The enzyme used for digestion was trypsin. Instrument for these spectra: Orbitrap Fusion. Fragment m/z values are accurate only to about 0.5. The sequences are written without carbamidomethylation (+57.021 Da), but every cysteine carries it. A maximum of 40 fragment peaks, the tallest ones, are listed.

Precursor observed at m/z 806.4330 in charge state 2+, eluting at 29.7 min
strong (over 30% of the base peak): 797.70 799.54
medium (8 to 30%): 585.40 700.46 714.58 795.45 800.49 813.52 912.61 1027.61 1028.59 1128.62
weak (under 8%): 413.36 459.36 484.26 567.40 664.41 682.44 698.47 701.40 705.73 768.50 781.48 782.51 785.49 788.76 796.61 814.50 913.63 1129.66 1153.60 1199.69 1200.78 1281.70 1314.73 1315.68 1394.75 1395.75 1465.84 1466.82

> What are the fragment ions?
b4 413.36 | y4 459.36 | b5 484.26 | b6-H2O 567.40 | b6 585.40 | b7-H2O 682.44 | b7 700.46 | b7 13C 701.40 | y13++ 714.58 | y7-H2O 781.48 | a8 785.49 | b8-H2O 795.45 | b8-H2O 13C 796.61 | p-H2O++ 797.70 | y7 799.54 | y7 13C 800.49 | b8 813.52 | b8 13C 814.50 | y8 912.61 | y8 13C 913.63 | y9 1027.61 | y9 13C 1028.59 | y10 1128.62 | y10 13C 1129.66 | b11 1153.60 | y11 1199.69 | y11 13C 1200.78 | b12 1281.70 | y12 1314.73 | y12 13C 1315.68 | b13 1394.75 | b13 13C 1395.75 | b14 1465.84 | b14 13C 1466.82

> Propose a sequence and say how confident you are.
ALLDATDIPNEQLAK
ID confidence: near certain

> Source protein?
V-type ATP synthase subunit C (B2M23_17660, A0AAC9QWU5), residues 222 to 236 (not unique: other genes encoding it, 2).

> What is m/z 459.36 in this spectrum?
Assignment for m/z 459.36: y4, i.e. the last 4 residues (QLAK), charge 1+.

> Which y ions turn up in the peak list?
y4, y7, y8, y9, y10, y11, y12 and y13.